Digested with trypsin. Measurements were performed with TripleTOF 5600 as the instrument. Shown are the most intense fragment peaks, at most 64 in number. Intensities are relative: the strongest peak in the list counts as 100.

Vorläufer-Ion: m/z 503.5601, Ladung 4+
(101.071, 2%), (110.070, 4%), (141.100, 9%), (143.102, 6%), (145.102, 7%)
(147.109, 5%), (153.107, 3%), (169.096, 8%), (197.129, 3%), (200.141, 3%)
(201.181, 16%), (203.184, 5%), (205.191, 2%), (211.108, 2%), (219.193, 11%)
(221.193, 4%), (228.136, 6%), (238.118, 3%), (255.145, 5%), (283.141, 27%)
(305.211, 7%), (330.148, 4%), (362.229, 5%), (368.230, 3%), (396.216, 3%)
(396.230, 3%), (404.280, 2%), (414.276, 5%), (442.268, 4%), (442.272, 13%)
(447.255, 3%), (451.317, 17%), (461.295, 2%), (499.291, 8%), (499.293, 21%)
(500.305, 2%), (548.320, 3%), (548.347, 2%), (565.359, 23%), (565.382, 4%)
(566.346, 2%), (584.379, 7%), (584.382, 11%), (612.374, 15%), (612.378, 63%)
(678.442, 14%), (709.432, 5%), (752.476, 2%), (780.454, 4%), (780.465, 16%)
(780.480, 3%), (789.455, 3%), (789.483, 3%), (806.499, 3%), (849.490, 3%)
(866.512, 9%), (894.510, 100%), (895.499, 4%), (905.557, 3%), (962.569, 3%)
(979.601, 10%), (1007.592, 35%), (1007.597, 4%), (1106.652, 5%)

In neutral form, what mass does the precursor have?
The expression (m/z − 1.00728) × 4 evaluates to 2010.211 Da.

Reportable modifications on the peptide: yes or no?
Yes. On the peptide: an iTRAQ 8-plex tag on the N-terminus and an iTRAQ 8-plex tag on K13.

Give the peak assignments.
{"imm. Q": 101.071, "imm. H": 110.070, "int. PA": 169.096, "int. NI-CO": 200.141, "int. NI": 228.136, "int. PAN": 283.141, "tag ion": 305.211, "a1": 414.276, "b1": 442.272, "y1": 451.317, "b2": 499.293, "y2": 565.359, "a3": 584.382, "b3": 612.378, "y3": 678.442, "b4": 709.432, "b5": 780.465, "y4-NH3": 789.483, "y4": 806.499, "a6": 866.512, "b6": 894.510, "y5": 905.557, "a7": 979.601, "b7": 1007.592, "b8": 1106.652}

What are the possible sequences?
[+304.2054]-HGLPANIVVQLNK[+304.2054]
Estimated confidence: firm, 99%